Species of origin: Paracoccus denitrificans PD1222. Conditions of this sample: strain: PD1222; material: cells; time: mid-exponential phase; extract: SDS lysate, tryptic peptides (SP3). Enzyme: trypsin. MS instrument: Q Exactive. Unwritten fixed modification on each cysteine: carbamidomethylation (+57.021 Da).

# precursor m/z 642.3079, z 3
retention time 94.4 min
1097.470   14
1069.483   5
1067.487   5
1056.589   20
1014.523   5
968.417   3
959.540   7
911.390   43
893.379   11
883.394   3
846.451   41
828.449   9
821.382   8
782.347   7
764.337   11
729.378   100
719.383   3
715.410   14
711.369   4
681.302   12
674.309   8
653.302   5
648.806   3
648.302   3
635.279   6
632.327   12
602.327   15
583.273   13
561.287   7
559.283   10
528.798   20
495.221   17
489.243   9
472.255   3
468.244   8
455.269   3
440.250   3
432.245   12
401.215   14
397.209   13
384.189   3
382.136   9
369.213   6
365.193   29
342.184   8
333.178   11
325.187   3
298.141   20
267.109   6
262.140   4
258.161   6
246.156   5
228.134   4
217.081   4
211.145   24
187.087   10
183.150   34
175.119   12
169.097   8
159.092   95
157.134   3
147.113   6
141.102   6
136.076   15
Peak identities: int PA-CO = 141.102, y1 = 147.113, immonium W = 159.092, int PA = 169.097, y2 = 262.140, b2 = 267.109, int PAE = 298.141, y3 = 333.178, y7++ = 365.193, b3 = 382.136, int VPAE = 397.209, int IWT = 401.215, y4 = 432.245, int PAEVA = 468.244, b4 = 495.221, y5 = 561.287, int PAEVAD = 583.273, y6 = 632.327, a5 = 653.302, b5 = 681.302, y7-H2O = 711.369, y7 = 729.378, b6-H2O = 764.337, b6 = 782.347, y8 = 828.449, a7 = 883.394, b7-H2O = 893.379, b7 = 911.390, y9 = 1014.523, b8 = 1097.470
Candidates, best first:
1. HEDIWTEWVPAEVADK (prob. 99%)
Elemental formula: C88H125N21O28; Monoisotopic mass: 1923.9003 Da; Intensity explained: 61%; Bond coverage: 14 of 15; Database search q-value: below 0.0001; Taxon: Paracoccus denitrificans; Observed mass: 1923.902 Da
Another precursor seems to contribute: GGIPIMLLNEAR/2 at m/z 642.36, with y1 = 175.119, b3 = 228.134, y2 = 246.156, b4 = 325.187, y4 = 489.243, y5 = 602.327, y6 = 715.410, y7 = 846.451, y8 = 959.540, y9 = 1056.589